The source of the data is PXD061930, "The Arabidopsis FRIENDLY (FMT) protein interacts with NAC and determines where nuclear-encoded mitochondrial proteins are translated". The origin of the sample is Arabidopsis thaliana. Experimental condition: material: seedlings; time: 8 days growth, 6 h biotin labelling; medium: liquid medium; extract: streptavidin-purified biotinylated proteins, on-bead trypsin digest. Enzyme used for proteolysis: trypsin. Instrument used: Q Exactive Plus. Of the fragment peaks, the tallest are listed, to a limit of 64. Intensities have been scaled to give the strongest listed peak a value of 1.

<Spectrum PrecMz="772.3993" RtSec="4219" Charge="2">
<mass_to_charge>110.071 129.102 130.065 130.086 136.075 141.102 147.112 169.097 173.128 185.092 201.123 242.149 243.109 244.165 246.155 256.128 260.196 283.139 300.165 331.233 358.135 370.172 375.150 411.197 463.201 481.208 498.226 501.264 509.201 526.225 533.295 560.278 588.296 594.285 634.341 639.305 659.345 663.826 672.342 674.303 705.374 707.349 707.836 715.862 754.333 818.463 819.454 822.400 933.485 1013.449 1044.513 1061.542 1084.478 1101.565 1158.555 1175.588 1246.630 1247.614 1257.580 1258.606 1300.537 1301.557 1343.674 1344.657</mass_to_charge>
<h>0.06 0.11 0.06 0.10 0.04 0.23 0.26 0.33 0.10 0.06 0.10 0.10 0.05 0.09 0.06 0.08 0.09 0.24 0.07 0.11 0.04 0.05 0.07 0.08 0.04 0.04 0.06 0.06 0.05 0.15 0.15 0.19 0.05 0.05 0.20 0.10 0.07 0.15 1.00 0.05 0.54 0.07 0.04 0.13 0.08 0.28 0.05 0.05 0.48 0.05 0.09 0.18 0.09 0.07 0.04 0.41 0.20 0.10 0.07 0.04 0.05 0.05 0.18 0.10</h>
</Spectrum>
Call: ISPANQDLATSDAIK
Chance of being right: 0.50
Lower-ranked matches: ISPANQDIATSDAIK (prob. 0.50)
Precursor neutral mass: 1542.784 Da
Interpreted peaks (best match): 129.10 y1-H2O, 130.09 y1-NH3, 141.10 int(PA-CO), 147.11 y1, 169.10 int(PA), 173.13 a2, 185.09 int(SP), 201.12 b2, 243.11 int(NQ), 256.13 int(SPA), 260.20 y2, 283.14 int(PAN), 331.23 y3, 358.14 int(NQD), 370.17 int(SPAN), 375.15 int(ATSD), 411.20 int(PANQ), 526.23 int(PANQD), 533.30 y5, 588.30 y11²⁺, 594.29 b6-NH3, 634.34 y6, 639.31 int(PANQDL), 663.83 y13-NH3²⁺, 672.34 y13²⁺, 705.37 y7, 707.35 y14-NH3²⁺, 715.86 y14²⁺, 818.46 y8, 822.40 b8-NH3, 933.49 y9, 1044.51 y10-NH3, 1061.54 y10, 1158.56 y11-NH3, 1175.59 y11, 1246.63 y12, 1343.67 y13